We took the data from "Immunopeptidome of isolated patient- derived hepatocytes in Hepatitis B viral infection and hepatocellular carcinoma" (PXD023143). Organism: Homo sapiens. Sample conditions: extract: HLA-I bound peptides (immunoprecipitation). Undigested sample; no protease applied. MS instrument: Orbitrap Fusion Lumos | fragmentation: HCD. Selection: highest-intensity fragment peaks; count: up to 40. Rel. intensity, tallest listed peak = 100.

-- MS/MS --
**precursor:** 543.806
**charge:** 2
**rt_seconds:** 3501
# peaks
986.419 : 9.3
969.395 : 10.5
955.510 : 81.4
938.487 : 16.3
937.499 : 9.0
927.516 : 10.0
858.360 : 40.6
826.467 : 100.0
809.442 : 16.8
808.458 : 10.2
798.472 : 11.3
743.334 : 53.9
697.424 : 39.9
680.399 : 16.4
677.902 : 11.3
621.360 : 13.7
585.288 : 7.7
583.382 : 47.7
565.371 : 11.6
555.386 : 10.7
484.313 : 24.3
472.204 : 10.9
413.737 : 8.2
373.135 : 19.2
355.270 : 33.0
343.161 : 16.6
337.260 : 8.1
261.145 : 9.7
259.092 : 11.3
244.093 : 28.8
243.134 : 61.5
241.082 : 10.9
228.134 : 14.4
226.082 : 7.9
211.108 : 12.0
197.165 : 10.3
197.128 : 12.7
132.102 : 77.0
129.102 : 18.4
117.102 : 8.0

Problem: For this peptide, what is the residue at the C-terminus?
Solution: L/I, that is, leucine or isoleucine.

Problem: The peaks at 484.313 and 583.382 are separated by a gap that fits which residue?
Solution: Spacing 99.069 -> valine (V), residue mass 99.068.

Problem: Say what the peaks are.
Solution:
132.102,y1+
261.145,y2+
355.270,b3+
484.313,b4+
583.382,b5+
697.424,b6+
826.467,b7+
413.737,b7++
955.510,b8+
243.134,y2-H2O+
585.288,y5-H2O+
337.260,b3-H2O+
565.371,b5-H2O+
680.399,b6-NH3+
808.458,b7-H2O+
809.442,b7-NH3+
937.499,b8-H2O+
938.487,b8-NH3+
555.386,a5+
798.472,a7+
927.516,a8+
226.082,internal NE-H2O
241.082,internal EE-H2O
244.093,internal NE
259.092,internal EE
343.161,internal EVN
373.135,internal NEE
472.204,internal EVNE

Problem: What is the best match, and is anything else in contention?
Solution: KLIEVNEEL - 0.99

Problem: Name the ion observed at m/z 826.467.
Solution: The signal at m/z 826.467 is annotated b7+: the first 7 residues (KLIEVNE), charge 1+.